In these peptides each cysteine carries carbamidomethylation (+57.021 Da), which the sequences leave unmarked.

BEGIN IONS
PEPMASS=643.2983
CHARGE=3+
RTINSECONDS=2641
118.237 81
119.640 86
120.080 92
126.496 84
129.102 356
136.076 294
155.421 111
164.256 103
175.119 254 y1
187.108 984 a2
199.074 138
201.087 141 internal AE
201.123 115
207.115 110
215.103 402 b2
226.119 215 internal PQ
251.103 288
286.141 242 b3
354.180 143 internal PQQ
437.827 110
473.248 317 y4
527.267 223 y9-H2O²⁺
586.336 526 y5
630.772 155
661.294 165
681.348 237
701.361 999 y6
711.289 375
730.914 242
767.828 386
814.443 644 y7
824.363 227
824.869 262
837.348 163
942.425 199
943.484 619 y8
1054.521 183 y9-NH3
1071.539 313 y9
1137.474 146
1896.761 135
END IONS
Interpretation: DVAECGPQQELDLNSPR (prob. 0.99)
Share of listed intensity explained: 57%; Cleavages seen: 9 of 16; Protein: Mini-chromosome maintenance complex-binding protein (MCMBP, Q9BTE3); Location: 104-120; Organism: Homo sapiens; Neutral mass: 1926.873 Da; Residues whose order the peaks leave open: D1-V2, E4-Q8, N14-P16

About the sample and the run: The sample derives from Homo sapiens. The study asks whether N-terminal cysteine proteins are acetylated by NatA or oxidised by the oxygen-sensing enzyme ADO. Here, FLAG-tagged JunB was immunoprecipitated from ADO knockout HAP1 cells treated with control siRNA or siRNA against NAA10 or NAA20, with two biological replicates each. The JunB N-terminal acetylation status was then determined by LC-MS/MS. Sample details: strain: HAP1; material: cells; genotype: ADO knockout, transfected with JUNB-FLAG plasmid; health: chronic myelogenous leukemia derived cell line; treatment: non-targeting control siRNA; dose: 25 nM siRNA; medium: IMDM; extract: JUNB-FLAG immunoprecipitation (Flag-Trap), Arg-C digest. Spectra from Orbitrap Eclipse, fragmentation method HCD.